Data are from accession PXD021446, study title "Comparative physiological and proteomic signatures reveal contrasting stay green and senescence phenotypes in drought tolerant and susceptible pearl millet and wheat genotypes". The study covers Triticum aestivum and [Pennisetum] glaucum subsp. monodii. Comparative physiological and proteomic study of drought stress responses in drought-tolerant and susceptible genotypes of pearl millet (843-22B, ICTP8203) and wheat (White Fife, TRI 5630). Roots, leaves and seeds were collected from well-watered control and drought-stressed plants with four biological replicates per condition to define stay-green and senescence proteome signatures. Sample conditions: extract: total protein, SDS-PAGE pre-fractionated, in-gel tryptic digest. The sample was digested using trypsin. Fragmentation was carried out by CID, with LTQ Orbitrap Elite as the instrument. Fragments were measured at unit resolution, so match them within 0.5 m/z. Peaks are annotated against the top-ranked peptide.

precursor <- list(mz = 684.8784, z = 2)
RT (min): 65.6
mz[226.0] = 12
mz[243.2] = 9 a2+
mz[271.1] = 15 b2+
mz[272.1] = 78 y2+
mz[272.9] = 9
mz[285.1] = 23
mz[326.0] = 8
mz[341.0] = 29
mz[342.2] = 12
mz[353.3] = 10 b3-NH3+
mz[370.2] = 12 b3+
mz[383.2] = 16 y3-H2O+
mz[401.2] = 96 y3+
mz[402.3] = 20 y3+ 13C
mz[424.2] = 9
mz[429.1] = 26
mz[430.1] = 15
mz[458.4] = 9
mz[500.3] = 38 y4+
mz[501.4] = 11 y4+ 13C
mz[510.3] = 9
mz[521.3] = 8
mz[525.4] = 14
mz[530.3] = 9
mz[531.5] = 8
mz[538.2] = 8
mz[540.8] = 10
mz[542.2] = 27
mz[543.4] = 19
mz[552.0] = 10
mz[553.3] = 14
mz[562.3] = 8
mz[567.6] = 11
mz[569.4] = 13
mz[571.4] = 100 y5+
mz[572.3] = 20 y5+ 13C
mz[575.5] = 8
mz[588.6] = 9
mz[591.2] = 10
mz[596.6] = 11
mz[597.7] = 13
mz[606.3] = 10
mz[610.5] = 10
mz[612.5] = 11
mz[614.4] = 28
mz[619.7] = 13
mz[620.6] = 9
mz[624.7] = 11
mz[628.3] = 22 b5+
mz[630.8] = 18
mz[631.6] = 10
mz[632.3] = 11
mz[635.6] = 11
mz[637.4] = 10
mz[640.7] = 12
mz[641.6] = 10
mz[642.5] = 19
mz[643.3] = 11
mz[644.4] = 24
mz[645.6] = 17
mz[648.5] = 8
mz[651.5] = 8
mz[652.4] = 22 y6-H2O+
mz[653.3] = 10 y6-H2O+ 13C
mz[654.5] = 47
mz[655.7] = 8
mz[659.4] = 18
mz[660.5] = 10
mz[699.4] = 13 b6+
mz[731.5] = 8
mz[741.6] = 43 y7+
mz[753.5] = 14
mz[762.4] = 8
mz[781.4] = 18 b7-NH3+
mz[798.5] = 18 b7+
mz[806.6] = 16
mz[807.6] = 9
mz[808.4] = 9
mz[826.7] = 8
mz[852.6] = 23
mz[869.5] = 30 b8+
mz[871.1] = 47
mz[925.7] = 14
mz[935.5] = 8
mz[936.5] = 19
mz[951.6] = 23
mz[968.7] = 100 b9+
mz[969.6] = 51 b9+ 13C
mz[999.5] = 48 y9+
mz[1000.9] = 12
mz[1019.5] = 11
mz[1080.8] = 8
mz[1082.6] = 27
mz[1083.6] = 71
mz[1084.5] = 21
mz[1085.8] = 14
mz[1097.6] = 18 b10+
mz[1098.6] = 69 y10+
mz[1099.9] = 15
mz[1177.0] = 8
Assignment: K[+43.0058]VVEEAVAVEPR [0.90]
PTMs: carbamylation on K1 | Elemental formula: C59H101N17O20 | Mass error: +1.0 ppm | Intensity explained: 44% | Measured neutral mass: 1367.742 Da | Residues whose order the peaks leave open: K1-V2, P11-R12